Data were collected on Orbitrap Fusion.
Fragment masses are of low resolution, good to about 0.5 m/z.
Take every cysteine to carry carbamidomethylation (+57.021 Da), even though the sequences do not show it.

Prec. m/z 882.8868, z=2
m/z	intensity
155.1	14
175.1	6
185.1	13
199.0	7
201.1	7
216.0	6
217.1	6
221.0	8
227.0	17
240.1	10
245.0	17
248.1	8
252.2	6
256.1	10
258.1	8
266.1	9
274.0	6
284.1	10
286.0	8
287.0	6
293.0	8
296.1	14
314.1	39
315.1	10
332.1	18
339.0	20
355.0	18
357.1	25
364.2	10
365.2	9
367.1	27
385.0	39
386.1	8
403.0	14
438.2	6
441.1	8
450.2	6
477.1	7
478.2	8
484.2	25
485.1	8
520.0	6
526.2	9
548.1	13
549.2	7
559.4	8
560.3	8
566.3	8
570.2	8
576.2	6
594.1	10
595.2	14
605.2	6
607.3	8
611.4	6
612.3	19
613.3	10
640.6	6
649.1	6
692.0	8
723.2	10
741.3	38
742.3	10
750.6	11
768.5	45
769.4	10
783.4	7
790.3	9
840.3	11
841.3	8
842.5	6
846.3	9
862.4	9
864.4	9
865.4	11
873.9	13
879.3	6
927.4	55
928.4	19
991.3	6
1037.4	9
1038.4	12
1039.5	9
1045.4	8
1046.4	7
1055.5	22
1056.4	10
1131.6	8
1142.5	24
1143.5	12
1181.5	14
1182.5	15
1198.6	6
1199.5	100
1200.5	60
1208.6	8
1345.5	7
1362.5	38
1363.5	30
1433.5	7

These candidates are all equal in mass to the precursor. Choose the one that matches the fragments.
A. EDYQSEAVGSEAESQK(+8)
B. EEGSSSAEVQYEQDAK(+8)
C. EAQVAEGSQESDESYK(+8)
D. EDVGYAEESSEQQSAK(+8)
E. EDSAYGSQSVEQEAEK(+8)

E.

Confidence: 0.99
Peak identities:
155.1	y1
284.1	y2
355.0	y3
484.2	y4
612.3	y5
741.3	y6
840.3	y7
927.4	y8
1055.5	y9
1142.5	y10
1199.5	y11
1362.5	y12
1433.5	y13
245.0	b2
332.1	b3
403.0	b4
566.3	b5
1037.4	y9-H2O
1038.4	y9-NH3
1181.5	y11-H2O
1182.5	y11-NH3
1345.5	y12-NH3
227.0	b2-H2O
314.1	b3-H2O
385.0	b4-H2O
548.1	b5-H2O
605.2	b6-H2O
595.2	a6 or y5-NH3
873.9	precursor-H2O^2+
386.1	b4-H2O 13C
485.1	y4 13C
742.3	y6 13C
841.3	y7 13C
928.4	y8 13C
1039.5	y9-NH3 13C
1056.4	y9 13C
1143.5	y10 13C
1200.5	y11 13C
1363.5	y12 13C